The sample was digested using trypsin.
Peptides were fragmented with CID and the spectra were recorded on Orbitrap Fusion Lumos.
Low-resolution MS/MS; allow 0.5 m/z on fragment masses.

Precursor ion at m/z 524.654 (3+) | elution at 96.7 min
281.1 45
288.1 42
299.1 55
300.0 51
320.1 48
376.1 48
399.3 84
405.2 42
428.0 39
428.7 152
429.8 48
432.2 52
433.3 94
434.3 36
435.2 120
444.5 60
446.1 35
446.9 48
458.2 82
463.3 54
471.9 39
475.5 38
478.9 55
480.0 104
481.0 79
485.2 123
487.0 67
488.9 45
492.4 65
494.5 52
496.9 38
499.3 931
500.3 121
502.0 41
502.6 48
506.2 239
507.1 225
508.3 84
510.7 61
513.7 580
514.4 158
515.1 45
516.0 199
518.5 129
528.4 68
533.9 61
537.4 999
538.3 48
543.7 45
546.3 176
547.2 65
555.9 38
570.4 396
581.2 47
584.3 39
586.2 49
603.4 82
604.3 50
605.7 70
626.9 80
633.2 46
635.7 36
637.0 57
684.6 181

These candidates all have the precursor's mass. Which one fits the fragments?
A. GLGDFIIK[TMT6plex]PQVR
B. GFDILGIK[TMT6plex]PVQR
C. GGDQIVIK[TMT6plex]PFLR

Candidate B. The b and y ions that match come to 6 for A, 14 for B and 4 for C.

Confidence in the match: 99%
Labelled peaks: 320.1 -> b3, 433.3 -> b4, 434.3 -> b4 13C, 485.2 -> y6^2+, 499.3 -> y4, 500.3 -> y4 13C, 513.7 -> y7^2+, 537.4 -> b8^2+, 546.3 -> b5, 547.2 -> b5 13C, 570.4 -> y8^2+, 603.4 -> b6, 684.6 -> y10^2+